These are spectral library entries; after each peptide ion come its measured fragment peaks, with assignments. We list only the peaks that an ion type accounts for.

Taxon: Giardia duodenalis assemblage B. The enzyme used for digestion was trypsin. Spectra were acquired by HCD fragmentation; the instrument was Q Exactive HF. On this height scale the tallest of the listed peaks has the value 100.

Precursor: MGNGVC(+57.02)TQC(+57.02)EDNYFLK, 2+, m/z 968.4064
1477.609 : 100 = y11; 1088.472 : 54 = y8; 1317.579 : 51 = y10; 431.208 : 45 = a5; 360.133 : 42 = b4; 260.197 : 34 = y2;
407.264 : 34 = y3; 147.113 : 33 = y1; 684.371 : 31 = y5; 442.176 : 31 = b5-NH3; 1216.528 : 23 = y9; 1199.506 : 22 = y9-NH3;
799.401 : 21 = y6; 928.443 : 21 = y7; 570.329 : 21 = y4; 1460.587 : 20 = y11-NH3; 172.071 : 18 = internal GN; 229.093 : 17 = internal GNG;
303.112 : 17 = b3; 328.161 : 15 = internal GNGV; 459.204 : 15 = b5; 189.069 : 14 = b2; 271.140 : 14 = internal NGV; 136.076 : 12 = immonium Y;
133.043 : 12 = immonium C(cam); 1576.688 : 10 = y12; 390.145 : 10 = internal C(+57.02)TQ; 1633.706 : 8 = y13
Match probability: 0.99

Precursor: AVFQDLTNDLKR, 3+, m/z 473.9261
120.081 : 100 = immonium F; 143.118 : 66 = a2; 974.526 : 30 = y8; 543.285 : 24 = y9-NH3(2+); 746.415 : 23 = y6; 175.119 : 20 = y1;
171.113 : 19 = b2; 276.134 : 13 = internal FQ; 645.367 : 13 = y5; 542.794 : 12 = y9-H2O(2+); 487.768 : 12 = y8(2+); 201.123 : 11 = internal DL-CO;
859.498 : 10 = y7; 625.334 : 10 = y10(2+); 391.161 : 9 = internal FQD; 416.297 : 9 = y3; 373.712 : 8 = y6(2+); 430.253 : 7 = y7(2+);
531.326 : 6 = y4; 229.119 : 4 = internal DL
Match probability: 0.99

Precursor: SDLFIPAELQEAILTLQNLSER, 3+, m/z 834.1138
316.150 : 100 = b3; 463.218 : 61 = b4; 960.511 : 59 = y8; 1073.594 : 51 = y9; 746.378 : 41 = y6; 298.140 : 34 = b3-H2O;
859.465 : 30 = y7; 1186.679 : 25 = y10; 618.320 : 24 = y5; 1257.712 : 22 = y11; 435.223 : 22 = a4; 391.193 : 18 = y3;
576.303 : 18 = b5; 411.223 : 18 = internal IPAE; 233.164 : 17 = internal LF-CO; 539.283 : 17 = internal PAELQ; 1386.756 : 16 = y12; 261.159 : 15 = internal LF;
175.119 : 13 = y1; 548.307 : 13 = a5; 504.277 : 11 = y4; 1514.815 : 10 = y13; 963.022 : 10 = y17(2+); 203.066 : 9 = b2;
445.208 : 7 = b4-H2O; 729.359 : 6 = y6-NH3; 304.162 : 6 = y2; 954.503 : 6 = y17-NH3(2+); 242.150 : 6 = internal LQ; 288.155 : 6 = a3
Match probability: 0.99

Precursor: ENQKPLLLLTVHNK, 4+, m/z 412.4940
598.329 : 100 = y5; 129.102 : 75 = y1-H2O; 398.214 : 70 = y3; 711.411 : 62 = y6; 261.156 : 35 = y2; 226.082 : 31 = b2-H2O;
579.287 : 26 = b5-H2O; 497.283 : 26 = y4; 324.229 : 25 = internal PLL; 147.113 : 22 = y1; 356.210 : 22 = y6(2+); 130.086 : 21 = y1-NH3;
338.182 : 20 = internal TVH; 824.492 : 18 = y7; 692.378 : 17 = b6-H2O
Match probability: 0.99